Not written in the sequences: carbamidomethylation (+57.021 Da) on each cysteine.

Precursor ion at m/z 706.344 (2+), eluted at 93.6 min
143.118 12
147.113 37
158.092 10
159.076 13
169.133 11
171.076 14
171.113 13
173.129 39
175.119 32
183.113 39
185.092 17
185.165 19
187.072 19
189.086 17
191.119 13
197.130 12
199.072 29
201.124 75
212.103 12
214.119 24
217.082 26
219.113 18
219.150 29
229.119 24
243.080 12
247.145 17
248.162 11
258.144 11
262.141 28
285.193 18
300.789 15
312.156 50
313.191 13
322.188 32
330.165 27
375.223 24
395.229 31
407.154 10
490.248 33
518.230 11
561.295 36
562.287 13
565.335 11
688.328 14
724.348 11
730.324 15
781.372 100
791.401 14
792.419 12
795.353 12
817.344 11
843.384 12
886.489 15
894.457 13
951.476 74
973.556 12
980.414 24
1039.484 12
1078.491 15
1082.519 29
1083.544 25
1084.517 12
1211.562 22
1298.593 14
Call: LSEMGLGYADIDK (prob. 99%)
Chemical formula: C61H98N14O22S
Calculated monoisotopic mass: 1410.6701 Da
Cleavages seen: 12 of 12
Neutral mass: 1410.673 Da
Stretches of unproven order: none
Marked peaks:
m/z 781.372: y7
m/z 201.124: b2
m/z 951.476: y9
m/z 312.156: b3-H2O
m/z 173.129: a2
m/z 183.113: b2-H2O
m/z 147.113: y1
m/z 561.295: y5
m/z 490.248: y4
m/z 1082.519: y10
m/z 199.072: int SE-H2O
m/z 262.141: y2
m/z 330.165: b3
m/z 217.082: int SE
m/z 375.223: y3
m/z 229.119: int DI
m/z 1211.562: y11
m/z 187.072: int AD
m/z 189.086: int SE-CO
m/z 1298.593: y12
m/z 688.328: b7
m/z 894.457: y8
m/z 159.076: int AD-CO
m/z 171.113: int GL
m/z 143.118: int GL-CO
m/z 518.230: b5
m/z 724.348: y6
m/z 407.154: int GYAD

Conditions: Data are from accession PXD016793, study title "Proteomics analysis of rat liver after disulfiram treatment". Sample species: Rattus norvegicus. Sample conditions: strain: Sprague-Dawley; material: liver; treatment: disulfiram; dose: 100 mg/kg body weight; medium: standard diet; time: 12 weeks. Digest: trypsin. How were the spectra acquired? On Q Exactive, using HCD.